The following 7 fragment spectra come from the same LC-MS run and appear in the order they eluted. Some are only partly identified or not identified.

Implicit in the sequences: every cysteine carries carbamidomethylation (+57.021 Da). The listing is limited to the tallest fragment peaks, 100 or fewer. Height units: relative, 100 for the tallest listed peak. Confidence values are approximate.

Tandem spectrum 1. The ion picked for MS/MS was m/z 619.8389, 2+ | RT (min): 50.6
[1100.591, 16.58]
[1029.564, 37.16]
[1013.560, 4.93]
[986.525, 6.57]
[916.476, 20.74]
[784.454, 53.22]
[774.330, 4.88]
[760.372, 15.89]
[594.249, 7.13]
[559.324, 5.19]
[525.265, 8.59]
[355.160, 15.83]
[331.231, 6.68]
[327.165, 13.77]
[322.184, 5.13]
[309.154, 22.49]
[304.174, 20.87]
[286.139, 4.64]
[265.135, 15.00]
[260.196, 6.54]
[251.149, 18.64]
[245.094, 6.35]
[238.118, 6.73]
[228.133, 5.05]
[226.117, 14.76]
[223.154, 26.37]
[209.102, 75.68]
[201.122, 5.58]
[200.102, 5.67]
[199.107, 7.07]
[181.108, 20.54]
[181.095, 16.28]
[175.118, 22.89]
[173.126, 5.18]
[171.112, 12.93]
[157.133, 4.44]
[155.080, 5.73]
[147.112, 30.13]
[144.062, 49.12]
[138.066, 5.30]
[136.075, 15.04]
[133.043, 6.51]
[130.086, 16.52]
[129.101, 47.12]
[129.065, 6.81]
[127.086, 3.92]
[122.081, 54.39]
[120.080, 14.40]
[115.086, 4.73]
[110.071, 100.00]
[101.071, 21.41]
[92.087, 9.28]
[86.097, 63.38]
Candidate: no peptide assigned

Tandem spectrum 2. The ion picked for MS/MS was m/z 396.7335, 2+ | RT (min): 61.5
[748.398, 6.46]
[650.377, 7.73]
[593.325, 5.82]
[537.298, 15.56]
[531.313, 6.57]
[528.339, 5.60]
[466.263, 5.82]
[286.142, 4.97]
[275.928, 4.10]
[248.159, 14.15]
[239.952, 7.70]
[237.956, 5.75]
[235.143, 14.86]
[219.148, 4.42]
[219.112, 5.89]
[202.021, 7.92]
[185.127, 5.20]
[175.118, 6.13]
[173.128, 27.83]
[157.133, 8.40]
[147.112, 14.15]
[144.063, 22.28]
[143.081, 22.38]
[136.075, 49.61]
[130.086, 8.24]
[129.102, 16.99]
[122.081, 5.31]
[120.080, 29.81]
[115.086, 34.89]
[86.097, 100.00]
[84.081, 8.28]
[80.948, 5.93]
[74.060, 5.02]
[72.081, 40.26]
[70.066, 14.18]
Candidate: AALAFATK
Confidence: fairly confident, 90%
Annotation:
  74.060 Imm-T
  84.081 Imm-K-NH3
  86.097 Imm-L/I
  115.086 a2
  120.080 Imm-F
  129.102 y1-H2O
  130.086 y1-NH3
  143.081 b2
  147.112 y1
  157.133 AL-CO internal
  185.127 AL internal
  219.112 AF internal
  248.159 y2
  466.263 y4
  537.298 y5
  650.377 y6

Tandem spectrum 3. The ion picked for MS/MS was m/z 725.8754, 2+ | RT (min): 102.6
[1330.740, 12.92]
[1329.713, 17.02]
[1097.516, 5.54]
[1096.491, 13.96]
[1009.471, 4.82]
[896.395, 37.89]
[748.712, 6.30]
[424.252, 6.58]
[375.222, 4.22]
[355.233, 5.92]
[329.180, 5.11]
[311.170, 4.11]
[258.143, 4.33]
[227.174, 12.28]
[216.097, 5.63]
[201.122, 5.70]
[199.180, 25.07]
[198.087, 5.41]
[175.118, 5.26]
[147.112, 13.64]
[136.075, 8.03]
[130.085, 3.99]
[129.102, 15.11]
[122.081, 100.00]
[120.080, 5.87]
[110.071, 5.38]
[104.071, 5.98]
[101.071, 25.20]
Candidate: none found

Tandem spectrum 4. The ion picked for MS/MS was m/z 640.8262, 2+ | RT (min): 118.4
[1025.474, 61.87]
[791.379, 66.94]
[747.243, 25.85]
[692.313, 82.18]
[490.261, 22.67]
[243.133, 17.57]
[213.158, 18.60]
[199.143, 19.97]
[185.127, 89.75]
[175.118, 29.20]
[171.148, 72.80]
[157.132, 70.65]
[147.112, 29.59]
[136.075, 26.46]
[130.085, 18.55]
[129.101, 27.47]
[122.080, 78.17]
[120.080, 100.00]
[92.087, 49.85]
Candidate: LAASFVSDLSDR
Confidence: fairly confident, 95%
Annotation:
  120.080 Imm-F
  157.132 a2
  175.118 y1
  185.127 b2
  490.261 b5
  692.313 y6
  791.379 b8
  1025.474 y9

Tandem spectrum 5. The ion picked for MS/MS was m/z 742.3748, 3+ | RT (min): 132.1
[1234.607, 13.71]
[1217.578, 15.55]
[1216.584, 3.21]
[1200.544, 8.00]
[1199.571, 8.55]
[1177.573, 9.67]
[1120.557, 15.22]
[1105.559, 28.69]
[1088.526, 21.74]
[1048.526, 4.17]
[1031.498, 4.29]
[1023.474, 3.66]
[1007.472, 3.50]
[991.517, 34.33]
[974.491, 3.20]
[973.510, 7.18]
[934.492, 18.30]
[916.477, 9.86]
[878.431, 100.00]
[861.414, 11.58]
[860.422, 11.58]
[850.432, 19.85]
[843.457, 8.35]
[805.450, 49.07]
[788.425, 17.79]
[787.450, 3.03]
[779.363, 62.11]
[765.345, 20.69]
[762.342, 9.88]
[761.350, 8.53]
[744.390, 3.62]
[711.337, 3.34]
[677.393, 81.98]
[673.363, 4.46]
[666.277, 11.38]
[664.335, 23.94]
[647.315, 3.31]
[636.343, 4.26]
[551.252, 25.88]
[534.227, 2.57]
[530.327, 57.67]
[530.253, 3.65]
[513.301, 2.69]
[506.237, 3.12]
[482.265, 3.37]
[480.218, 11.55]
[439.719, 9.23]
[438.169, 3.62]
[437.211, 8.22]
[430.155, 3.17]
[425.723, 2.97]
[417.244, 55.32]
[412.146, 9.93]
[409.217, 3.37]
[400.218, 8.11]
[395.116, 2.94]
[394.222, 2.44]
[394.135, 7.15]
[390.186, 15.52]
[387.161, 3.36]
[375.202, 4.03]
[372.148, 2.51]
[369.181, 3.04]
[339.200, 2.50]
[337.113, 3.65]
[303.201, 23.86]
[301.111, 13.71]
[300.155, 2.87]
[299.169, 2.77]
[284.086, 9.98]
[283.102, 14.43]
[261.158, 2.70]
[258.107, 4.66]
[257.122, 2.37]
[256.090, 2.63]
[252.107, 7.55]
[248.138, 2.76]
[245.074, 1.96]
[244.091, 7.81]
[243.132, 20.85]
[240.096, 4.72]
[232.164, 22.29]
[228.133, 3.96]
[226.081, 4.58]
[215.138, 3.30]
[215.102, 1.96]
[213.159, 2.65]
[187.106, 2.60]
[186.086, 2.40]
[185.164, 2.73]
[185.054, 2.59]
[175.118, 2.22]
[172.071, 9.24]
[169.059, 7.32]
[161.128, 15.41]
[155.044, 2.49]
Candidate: unknown

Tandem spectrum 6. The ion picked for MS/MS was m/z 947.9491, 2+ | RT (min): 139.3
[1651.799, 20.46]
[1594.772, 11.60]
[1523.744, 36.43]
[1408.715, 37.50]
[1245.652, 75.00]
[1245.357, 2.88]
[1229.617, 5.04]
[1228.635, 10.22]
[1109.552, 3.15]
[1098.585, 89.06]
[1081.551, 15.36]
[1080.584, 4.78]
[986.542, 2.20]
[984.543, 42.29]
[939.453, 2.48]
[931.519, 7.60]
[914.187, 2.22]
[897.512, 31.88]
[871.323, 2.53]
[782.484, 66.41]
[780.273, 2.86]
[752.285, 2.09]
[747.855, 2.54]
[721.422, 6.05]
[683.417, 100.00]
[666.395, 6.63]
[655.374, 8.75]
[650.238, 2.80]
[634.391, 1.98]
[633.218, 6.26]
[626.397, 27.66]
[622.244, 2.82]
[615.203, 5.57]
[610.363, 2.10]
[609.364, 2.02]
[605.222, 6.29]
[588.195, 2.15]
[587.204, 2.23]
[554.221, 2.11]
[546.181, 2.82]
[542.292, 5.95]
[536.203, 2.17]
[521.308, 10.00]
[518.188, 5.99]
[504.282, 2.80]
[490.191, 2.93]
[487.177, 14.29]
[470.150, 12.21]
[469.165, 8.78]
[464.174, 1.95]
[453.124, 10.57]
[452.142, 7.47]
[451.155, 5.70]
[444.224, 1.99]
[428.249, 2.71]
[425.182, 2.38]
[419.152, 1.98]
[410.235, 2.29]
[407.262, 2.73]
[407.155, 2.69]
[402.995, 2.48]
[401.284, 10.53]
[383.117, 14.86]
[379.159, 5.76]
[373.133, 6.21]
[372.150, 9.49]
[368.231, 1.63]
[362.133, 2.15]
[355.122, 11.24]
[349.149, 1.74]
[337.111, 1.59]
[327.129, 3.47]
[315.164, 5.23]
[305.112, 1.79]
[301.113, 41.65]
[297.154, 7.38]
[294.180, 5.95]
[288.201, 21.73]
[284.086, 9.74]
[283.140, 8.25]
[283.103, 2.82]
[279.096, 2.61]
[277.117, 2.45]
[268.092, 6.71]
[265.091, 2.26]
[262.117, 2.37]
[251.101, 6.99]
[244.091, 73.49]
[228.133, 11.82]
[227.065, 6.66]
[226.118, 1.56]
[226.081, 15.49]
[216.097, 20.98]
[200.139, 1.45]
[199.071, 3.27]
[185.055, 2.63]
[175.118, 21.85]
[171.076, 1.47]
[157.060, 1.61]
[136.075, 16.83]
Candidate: no reliable match

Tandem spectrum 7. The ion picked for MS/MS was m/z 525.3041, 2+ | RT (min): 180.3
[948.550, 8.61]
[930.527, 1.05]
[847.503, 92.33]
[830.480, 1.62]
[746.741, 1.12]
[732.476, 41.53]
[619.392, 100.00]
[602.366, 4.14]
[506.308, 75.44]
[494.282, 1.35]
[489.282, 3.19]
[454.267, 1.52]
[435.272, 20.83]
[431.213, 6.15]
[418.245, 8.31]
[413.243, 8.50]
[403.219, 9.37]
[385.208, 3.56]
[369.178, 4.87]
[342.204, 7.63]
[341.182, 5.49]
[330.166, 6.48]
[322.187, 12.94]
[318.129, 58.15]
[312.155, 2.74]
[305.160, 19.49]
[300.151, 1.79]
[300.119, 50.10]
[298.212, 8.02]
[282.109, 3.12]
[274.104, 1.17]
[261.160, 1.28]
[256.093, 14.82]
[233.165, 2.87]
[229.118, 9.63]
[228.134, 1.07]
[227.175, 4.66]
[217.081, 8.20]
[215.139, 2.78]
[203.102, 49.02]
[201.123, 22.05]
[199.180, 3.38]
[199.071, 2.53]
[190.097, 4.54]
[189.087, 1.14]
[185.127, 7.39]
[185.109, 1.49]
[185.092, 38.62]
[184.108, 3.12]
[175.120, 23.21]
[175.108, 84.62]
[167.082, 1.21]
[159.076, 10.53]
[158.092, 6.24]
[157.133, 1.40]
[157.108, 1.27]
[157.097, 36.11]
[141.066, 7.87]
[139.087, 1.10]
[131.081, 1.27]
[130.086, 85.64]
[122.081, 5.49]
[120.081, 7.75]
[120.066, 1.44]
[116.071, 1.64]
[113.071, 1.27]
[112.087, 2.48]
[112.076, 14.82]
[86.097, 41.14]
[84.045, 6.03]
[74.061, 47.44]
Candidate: no confident match

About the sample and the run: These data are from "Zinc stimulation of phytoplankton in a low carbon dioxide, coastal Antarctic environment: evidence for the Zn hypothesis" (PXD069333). Shipboard incubation experiments with natural coastal Antarctic phytoplankton communities tested whether zinc, iron and vitamin B12 limit growth. Seawater was amended with iron, zinc, B12, combinations, or the iron chelator desferrioxamine B, and the biomass was analysed by metaproteomics to detect zinc and iron stress proteins. For digestion, trypsin was used. The peptides were measured on Orbitrap Fusion.